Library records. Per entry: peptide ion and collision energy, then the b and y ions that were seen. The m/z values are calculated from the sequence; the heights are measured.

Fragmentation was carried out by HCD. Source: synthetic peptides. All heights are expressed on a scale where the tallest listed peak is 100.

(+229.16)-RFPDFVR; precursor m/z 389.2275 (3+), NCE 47
    175.119, 100 [y1]
    193.639, 47 [b1++]
    267.173, 7 [b2++]
    274.187, 21 [y2]
    315.700, 6 [b3++]
    317.171, 2 [y5++]
    373.213, 50 [b4++]
    386.271, 7 [b1]
    421.256, 50 [y3]
    536.283, 19 [y4]
    630.393, 2 [b3]
    633.336, 11 [y5]
    745.419, 3 [b4]
    780.404, 2 [y6]

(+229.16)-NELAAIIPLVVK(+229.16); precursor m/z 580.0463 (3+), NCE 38
    344.213, 2 [b1]
    376.276, 35 [y1]
    392.778, 10 [y5++]
    473.256, 11 [b2]
    475.344, 53 [y2]
    574.413, 46 [y3]
    586.340, 13 [b3]
    657.377, 37 [b4]
    687.497, 14 [y4]
    728.414, 100 [b5]
    784.549, 58 [y5]
    841.498, 53 [b6]
    897.633, 1 [y6]
    954.582, 13 [b7]

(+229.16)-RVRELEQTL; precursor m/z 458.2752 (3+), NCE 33
    132.102, 66 [y1]
    193.639, 2 [b1++]
    233.150, 43 [y2]
    321.224, 17 [b3++]
    361.208, 2 [y3]
    385.745, 17 [b4++]
    442.287, 9 [b5++]
    506.809, 95 [b6++]
    570.838, 100 [b7++]
    621.362, 21 [b8++]

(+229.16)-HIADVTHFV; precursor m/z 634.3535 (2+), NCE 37
    265.155, 19 [y2]
    333.692, 34 [b4++]
    367.229, 38 [b1]
    383.226, 17 [b5++]
    402.214, 23 [y3]
    433.750, 13 [b6++]
    480.313, 25 [b2]
    502.280, 19 [b7++]
    503.261, 4 [y4]
    551.350, 15 [b3]
    666.377, 99 [b4]
    765.446, 55 [b5]
    866.493, 100 [b6]

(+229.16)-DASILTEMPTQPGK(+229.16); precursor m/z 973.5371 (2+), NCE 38
    345.197, 26 [b1]
    376.276, 21 [y1]
    416.234, 19 [b2]
    433.297, 6 [y2]
    503.266, 51 [b3]
    530.350, 100 [y3]
    616.350, 33 [b4]
    658.409, 4 [y4]
    729.434, 22 [b5]
    759.456, 2 [y5]
    830.482, 10 [b6]
    856.509, 22 [y6]
    959.525, 20 [b7]
    987.549, 5 [y7]
    1090.565, 9 [b8]
    1116.592, 2 [y8]
    1217.640, 3 [y9]
    1330.724, 1 [y10]

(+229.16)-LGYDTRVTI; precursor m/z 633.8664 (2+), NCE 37
    132.102, 2 [y1]
    233.150, 11 [y2]
    343.254, 15 [b1]
    400.276, 7 [b2]
    468.261, 21 [b6++]
    488.319, 2 [y4]
    517.795, 4 [b7++]
    563.339, 12 [b3]
    568.319, 5 [b8++]
    589.367, 100 [y5]
    678.366, 89 [b4]
    704.394, 2 [y6]
    779.414, 5 [b5]
    924.479, 12 [y8]

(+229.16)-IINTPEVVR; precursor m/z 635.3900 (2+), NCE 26
    175.119, 71 [y1]
    274.187, 5 [y2]
    343.254, 79 [b1]
    373.256, 45 [y3]
    456.338, 32 [b2]
    570.381, 22 [b3]
    599.351, 24 [y5]
    671.429, 40 [b4]
    700.399, 13 [y6]
    814.442, 37 [y7]
    897.524, 80 [b6]
    927.526, 100 [y8]
    996.593, 44 [b7]
    1095.661, 40 [b8]

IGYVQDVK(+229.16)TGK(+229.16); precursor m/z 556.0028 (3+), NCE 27
    171.113, 3 [b2]
    334.176, 23 [b3]
    376.276, 5 [y1]
    433.245, 6 [b4]
    433.297, 11 [y2]
    446.305, 33 [y4++]
    495.839, 21 [y5++]
    534.345, 17 [y3]
    553.353, 53 [y6++]
    561.303, 5 [b5]
    566.832, 7 [b8++]
    617.382, 100 [y7++]
    666.916, 44 [y8++]
    676.330, 3 [b6]
    748.448, 9 [y9++]
    775.398, 3 [b7]
    776.959, 33 [y10++]

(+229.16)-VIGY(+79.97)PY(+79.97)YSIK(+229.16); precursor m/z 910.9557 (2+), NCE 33
    329.239, 100 [b1]
    376.276, 90 [y1]
    442.323, 76 [b2]
    489.360, 19 [y2]
    499.344, 37 [b3]
    540.272, 12 [y6++]
    576.392, 24 [y3]
    661.787, 2 [y7++]
    739.455, 11 [y4]
    742.374, 58 [b4]
    839.427, 2 [b5]
    1079.538, 48 [y6]
    1082.456, 3 [b6]
    1245.520, 4 [b7]
    1322.567, 3 [y7]
    1379.589, 13 [y8]
    1445.636, 2 [b9]
    1492.673, 9 [y9]

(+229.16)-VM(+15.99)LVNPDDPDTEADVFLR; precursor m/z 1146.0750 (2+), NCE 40
    175.119, 21 [y1]
    288.203, 4 [y2]
    329.239, 32 [b1]
    435.271, 7 [y3]
    476.274, 16 [b2]
    534.340, 52 [y4]
    589.358, 12 [b3]
    649.367, 4 [y5]
    688.427, 7 [b4]
    720.404, 13 [y6]
    802.469, 8 [b5]
    849.446, 4 [y7]
    950.494, 41 [y8]
    1014.549, 2 [b7]
    1129.576, 6 [b8]
    1162.574, 100 [y10]
    1277.601, 13 [y11]
    1392.628, 2 [y12]
    1489.681, 11 [y13]
    1603.724, 5 [y14]
    1702.792, 2 [y15]
    1815.876, 1 [y16]